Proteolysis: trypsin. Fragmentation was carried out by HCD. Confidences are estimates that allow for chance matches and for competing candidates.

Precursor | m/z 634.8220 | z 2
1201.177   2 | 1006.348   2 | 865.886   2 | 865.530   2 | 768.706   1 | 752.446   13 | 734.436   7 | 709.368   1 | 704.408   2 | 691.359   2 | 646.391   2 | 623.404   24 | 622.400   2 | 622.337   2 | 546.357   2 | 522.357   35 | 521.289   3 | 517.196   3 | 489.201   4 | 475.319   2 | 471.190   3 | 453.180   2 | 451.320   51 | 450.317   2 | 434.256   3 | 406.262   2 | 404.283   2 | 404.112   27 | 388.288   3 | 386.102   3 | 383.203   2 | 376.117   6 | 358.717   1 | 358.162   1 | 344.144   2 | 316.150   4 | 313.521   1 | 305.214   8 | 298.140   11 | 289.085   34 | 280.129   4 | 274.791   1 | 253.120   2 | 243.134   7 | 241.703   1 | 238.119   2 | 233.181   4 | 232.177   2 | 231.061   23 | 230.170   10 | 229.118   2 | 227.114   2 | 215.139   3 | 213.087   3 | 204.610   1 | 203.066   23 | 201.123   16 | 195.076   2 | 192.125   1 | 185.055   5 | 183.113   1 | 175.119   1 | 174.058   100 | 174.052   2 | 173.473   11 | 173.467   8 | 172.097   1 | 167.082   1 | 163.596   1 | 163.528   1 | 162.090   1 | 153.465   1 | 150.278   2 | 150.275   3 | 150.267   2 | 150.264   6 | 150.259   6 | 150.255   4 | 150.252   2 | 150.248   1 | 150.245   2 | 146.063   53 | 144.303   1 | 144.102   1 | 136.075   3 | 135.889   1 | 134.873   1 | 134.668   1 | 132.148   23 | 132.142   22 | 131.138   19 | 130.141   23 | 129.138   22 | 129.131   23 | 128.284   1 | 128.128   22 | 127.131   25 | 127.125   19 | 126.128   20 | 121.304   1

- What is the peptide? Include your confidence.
  (+42.01)-MDDIETAK(+304.21)
P(correct): 99%
Could also be: nothing close

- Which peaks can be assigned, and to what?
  {"a1": 146.063, "b1": 174.058, "DI-CO internal": 201.123, "DD-CO internal": 203.066, "IE-CO internal": 215.139, "DI internal": 229.118, "DD internal": 231.061, "IE internal": 243.134, "b2": 289.085, "whole tag": 305.214, "DDI internal": 344.144, "DIE internal": 358.162, "a3": 376.117, "b3-H2O": 386.102, "b3": 404.112, "y1": 451.320, "a4": 489.201, "b4": 517.196, "y2": 522.357, "y3": 623.404, "y4-H2O": 734.436, "y4": 752.446, "y5": 865.530}

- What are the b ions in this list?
  b1, b2, b3 and b4.